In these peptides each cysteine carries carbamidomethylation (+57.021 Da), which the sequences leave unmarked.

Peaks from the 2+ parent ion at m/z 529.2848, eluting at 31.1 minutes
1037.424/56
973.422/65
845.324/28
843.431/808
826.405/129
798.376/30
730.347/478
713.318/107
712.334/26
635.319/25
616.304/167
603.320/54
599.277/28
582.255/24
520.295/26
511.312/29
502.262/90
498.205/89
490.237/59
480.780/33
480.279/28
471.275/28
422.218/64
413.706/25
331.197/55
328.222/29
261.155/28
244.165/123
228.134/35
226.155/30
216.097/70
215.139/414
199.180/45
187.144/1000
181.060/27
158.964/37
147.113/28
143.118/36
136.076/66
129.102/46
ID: TLLNNGNSPK, probability 99%
Modified residues: none; Monoisotopic mass: 1056.5564 Da; Precursor error: -1.3 ppm; Explained intensity: 81%; Bonds covered: 7 of 9; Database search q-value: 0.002; Measured neutral mass: 1056.555 Da; Order taken from the database: T1-L2, G6-N7
Peak assignments:
ion	m/z
y1	147.113
y2	244.165
y3	331.197
y5	502.262
y6	616.304
y7	730.347
y8	843.431
y8 2+	422.218
b2	215.139
b3	328.222
y1-H2O	129.102
y2-H2O	226.155
y6-NH3	599.277
y7-H2O	712.334
y7-NH3	713.318
y8-NH3	826.405
y8-NH3 2+	413.706
a2	187.144
LN internal	228.134

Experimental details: Proteins were cut into peptides with trypsin. Spectra from Q Exactive HF.